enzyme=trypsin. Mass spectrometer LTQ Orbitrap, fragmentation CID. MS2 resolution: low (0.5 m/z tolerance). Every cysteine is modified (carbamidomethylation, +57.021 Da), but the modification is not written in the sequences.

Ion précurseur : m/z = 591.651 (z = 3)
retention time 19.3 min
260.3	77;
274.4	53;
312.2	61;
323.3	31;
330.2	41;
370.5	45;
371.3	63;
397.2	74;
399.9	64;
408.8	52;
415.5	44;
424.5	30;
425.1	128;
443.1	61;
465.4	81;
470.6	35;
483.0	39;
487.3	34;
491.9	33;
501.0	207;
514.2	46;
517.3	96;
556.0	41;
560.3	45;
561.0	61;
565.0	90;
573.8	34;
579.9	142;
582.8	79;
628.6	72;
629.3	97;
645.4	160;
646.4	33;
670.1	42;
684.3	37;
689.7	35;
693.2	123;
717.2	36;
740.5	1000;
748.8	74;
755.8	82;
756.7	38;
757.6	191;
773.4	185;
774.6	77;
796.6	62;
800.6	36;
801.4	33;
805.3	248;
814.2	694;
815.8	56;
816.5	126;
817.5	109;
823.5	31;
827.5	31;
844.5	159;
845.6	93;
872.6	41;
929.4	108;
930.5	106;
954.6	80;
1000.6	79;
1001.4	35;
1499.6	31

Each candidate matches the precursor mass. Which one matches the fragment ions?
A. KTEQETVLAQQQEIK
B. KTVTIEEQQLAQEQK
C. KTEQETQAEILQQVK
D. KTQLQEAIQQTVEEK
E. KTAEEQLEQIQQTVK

Answer: A
Counting the matched b and y ions gives 19 for A, 5 for B, 5 for C, 3 for D and 6 for E.

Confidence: confident, 99%
Annotation: 260.3: y2+ +IK, 517.3: y4+ +QE, 645.4: y5+ +Q, 323.3: y5++, 773.4: y6+ +Q, 844.5: y7+ +A, 487.3: b4+, 717.2: b6+ +ET, 816.5: b7+ +V, 408.8: b7++, 929.4: b8+ +L, 465.4: b8++, 1000.6: b9+ +A, 501.0: b9++, 565.0: b10++ +Q, 629.3: b11++ +Q, 693.2: b12++ +Q, 757.6: b13++ +E, 814.2: b14++ +I, 371.3: y3-H2O+, 805.3: b14-H2O++ or b14-NH3++, 646.4: y5+ isotope, 845.6: y7+ isotope, 1001.4: b9+ isotope